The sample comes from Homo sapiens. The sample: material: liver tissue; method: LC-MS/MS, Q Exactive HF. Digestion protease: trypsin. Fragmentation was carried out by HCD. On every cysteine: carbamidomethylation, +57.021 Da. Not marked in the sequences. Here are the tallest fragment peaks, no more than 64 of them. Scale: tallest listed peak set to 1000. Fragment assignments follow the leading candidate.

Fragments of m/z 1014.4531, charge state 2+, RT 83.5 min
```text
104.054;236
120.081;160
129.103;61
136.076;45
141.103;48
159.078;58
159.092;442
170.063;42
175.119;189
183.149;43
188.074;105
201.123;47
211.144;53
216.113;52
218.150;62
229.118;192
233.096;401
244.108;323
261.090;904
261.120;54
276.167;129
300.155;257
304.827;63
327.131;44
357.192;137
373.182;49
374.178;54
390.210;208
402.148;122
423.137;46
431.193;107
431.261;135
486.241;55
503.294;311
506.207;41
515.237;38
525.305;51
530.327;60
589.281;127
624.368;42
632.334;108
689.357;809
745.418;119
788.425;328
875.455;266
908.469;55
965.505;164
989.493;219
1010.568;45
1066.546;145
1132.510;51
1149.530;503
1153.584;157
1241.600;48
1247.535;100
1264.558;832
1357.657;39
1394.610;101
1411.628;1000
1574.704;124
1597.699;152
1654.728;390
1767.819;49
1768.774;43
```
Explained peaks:
- 175.119: y1
- 276.167: y2
- 390.210: y3
- 503.294: y4
- 632.334: y5
- 689.357: y6
- 788.425: y7
- 875.455: y8
- 989.493: y9
- 1149.530: y10
- 1264.558: y11
- 1411.628: y12
- 1597.699: y13
- 1654.728: y14
- 1767.819: y15
- 261.090: b2
- 374.178: b3
- 431.193: b4
- 373.182: y3-NH3
- 1132.510: y10-NH3
- 1247.535: y11-NH3
- 1394.610: y12-NH3
- 233.096: a2
- 216.113: internal-GW-CO
- 244.108: internal-GW
- 300.155: internal-EIG
- 357.192: internal-IGW
- 104.054: imm M
- 120.081: imm F
- 159.092: imm W
Sequence: MEIGWFDCNSVGELNTR
Match confidence: 99%
Formula: C86H130N24O29S2
Explained intensity: 78%
From protein: Bile salt export pump (ABCB11, O95342)
Residues: 185-201
Organism: Homo sapiens
Precursor neutral mass: 2026.892 Da
Residues the ladder does not order: M1-E2